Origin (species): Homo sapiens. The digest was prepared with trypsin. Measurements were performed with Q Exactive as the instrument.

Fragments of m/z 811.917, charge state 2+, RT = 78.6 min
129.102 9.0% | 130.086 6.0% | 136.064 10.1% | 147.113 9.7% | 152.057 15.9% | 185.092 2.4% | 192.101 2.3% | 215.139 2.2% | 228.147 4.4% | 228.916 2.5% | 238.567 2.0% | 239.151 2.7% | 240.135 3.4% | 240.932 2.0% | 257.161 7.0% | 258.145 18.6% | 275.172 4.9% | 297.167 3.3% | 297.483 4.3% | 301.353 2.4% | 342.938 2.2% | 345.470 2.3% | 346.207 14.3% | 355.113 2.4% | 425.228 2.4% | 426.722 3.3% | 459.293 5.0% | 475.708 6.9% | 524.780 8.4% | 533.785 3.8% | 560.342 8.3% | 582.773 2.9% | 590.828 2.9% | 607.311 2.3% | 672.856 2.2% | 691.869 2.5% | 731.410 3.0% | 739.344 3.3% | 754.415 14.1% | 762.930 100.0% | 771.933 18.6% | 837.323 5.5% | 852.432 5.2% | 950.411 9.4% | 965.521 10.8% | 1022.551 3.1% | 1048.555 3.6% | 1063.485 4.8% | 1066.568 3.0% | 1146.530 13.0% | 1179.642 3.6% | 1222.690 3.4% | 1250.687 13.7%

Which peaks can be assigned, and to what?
{"y1-H2O": 129.102, "y1-NH3": 130.086, "y1": 147.113, "internal-LT": 215.139, "b2": 228.147, "y2-H2O": 257.161, "y2-NH3": 258.145, "y2": 275.172, "b3-H3PO4": 297.167, "y3": 346.207, "b4-H3PO4": 425.228, "b8-H3PO4++": 426.722, "y4": 459.293, "b8++": 475.708, "b10-H3PO4++": 533.785, "y5": 560.342, "b10++": 582.773, "b7-H3PO4": 739.344, "p-H3PO4++": 762.930, "b7": 837.323, "b8-H3PO4": 852.432, "b8": 950.411, "b9-H3PO4": 965.521, "b9": 1063.485, "b10-H3PO4": 1066.568, "b10-H2O": 1146.530, "b11-H3PO4": 1179.642, "b12-H3PO4": 1250.687}

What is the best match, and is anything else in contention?
RAS(ph)QEANLLTLAQK (almost certain)